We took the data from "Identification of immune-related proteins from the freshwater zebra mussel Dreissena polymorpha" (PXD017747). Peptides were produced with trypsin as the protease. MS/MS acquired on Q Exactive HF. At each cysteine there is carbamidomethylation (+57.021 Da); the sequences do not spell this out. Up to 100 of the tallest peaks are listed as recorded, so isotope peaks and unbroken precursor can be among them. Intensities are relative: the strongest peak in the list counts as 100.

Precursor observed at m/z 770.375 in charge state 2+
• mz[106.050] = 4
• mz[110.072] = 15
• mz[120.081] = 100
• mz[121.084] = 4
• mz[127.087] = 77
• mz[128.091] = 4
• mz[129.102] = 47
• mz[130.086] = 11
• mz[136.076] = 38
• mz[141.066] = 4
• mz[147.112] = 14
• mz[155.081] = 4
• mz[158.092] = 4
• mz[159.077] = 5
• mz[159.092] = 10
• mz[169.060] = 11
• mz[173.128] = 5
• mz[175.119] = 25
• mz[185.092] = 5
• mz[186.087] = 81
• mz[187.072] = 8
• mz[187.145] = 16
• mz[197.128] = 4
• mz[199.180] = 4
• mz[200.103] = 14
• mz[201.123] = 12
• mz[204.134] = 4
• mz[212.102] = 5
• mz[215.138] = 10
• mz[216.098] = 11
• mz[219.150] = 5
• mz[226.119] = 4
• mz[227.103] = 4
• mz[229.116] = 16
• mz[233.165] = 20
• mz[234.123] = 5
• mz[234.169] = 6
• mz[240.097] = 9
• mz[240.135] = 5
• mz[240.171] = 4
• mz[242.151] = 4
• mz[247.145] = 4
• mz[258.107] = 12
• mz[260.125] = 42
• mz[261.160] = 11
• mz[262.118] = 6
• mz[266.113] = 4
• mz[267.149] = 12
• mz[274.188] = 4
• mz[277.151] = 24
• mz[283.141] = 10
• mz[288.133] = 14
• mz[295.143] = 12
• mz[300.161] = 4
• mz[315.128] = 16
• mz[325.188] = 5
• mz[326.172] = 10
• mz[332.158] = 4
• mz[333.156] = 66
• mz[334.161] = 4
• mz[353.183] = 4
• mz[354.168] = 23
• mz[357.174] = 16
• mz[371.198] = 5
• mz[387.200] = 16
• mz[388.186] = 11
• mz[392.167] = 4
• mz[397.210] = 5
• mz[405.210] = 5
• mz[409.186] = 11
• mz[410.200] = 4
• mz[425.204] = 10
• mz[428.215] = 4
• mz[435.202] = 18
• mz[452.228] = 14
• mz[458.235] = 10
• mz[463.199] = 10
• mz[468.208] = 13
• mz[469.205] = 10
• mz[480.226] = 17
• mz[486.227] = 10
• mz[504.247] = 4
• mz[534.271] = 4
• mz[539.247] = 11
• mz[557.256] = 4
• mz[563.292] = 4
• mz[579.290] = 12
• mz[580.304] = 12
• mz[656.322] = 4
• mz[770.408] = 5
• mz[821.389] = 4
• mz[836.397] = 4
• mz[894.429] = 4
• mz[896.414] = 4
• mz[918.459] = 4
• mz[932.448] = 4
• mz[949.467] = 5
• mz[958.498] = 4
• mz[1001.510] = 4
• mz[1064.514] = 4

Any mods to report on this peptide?
Yes - carbamylation on K12.

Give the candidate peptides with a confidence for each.
  ANFFVEQIDAQK(carb)S | 0.90

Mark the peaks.
mz,ion
106.050,y1
277.151,y2
405.210,y3
186.087,b2
333.156,b3
480.226,b4
579.290,b5
836.397,b7
949.467,b8
1064.514,b9
260.125,y2-NH3
387.200,y3-H2O
388.186,y3-NH3
458.235,y4-H2O
169.060,b2-NH3
463.199,b4-NH3
932.448,b8-NH3
158.092,a2
452.228,a4
315.128,int DAQ
357.174,int VEQ
409.186,int NFF
428.215,int QIDA
504.247,int FVEQ
120.081,immonium F
121.084,immonium F isotope
334.161,b3 isotope

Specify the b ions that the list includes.
b2, b3, b4, b5, b7, b8 and b9.

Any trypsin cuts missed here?
No missed sites.

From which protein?
EF-hand domain-containing protein (DPMN_123039, A0A9D4GTP7), residues 189 to 201.

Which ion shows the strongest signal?
The m/z 120.081 peak is immonium F, meaning the immonium ion of phenylalanine.